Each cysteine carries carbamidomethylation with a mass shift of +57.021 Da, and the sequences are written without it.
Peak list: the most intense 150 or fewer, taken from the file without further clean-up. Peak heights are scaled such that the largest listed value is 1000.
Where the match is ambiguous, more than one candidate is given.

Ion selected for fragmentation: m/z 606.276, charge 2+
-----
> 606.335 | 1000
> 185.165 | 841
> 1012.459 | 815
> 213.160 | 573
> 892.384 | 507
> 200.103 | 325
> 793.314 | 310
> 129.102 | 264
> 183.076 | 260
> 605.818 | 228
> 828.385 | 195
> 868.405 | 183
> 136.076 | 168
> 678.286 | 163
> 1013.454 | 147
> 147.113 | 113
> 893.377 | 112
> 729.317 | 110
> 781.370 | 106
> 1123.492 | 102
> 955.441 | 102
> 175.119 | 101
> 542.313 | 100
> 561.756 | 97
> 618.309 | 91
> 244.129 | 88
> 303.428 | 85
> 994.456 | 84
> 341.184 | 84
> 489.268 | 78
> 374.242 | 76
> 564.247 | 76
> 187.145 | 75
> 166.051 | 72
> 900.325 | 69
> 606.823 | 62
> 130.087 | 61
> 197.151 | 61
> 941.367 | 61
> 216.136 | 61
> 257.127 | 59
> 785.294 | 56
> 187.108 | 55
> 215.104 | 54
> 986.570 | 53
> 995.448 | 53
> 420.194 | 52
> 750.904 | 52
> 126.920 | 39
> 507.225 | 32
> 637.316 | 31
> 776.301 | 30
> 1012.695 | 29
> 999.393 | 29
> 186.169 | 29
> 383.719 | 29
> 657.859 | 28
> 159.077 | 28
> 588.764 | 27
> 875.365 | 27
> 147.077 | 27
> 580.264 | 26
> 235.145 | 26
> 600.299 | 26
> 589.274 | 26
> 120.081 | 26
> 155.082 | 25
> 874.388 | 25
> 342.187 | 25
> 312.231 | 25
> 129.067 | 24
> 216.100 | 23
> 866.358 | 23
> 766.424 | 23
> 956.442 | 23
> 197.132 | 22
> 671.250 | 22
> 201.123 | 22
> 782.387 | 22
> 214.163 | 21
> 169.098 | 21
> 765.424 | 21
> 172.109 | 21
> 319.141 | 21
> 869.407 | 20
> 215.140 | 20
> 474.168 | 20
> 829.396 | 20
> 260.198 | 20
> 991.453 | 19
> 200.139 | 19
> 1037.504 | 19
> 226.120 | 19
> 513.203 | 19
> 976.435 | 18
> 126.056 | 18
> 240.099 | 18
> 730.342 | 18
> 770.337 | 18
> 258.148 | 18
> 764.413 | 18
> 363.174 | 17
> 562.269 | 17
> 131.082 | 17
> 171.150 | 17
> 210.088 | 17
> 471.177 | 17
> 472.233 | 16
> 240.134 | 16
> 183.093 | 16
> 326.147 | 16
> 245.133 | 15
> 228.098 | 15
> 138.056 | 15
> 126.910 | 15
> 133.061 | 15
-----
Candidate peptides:
1. AQGSSYEDNLK (probable, 90%)
Elemental formula: C50H78N14O21; Bond coverage: 9 of 10; From protein: Nuclear pore complex protein Nup50 (Nup50, A0A2B4S8P7); Measured neutral mass: 1210.537 Da; Order not fixed by the main ion series: A1-Q2
Annotated peaks: y1-H2O (129.102), y1-NH3 (130.087), immonium Y (136.076), y1 (147.113), a2 (172.109), b2-NH3 (183.076), b2 (200.103), b3-NH3 (240.099), b3 (257.127), y2 (260.198), b4-H2O (326.147), y3 (374.242), y4 (489.268), y10-H2O++ (561.756), y5-H2O (600.299), y5 (618.309), y6 (781.370), y7 (868.405), y7 iso1 (869.407), y8 (955.441), y8 iso1 (956.442), y9-H2O (994.456), y9 (1012.459), y9 iso1 (1013.454), y10-NH3 (1123.492)

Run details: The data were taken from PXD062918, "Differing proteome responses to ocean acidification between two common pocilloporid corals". The material is from Stylophora pistillata. Enzyme used for proteolysis: trypsin. The fragmentation method was HCD.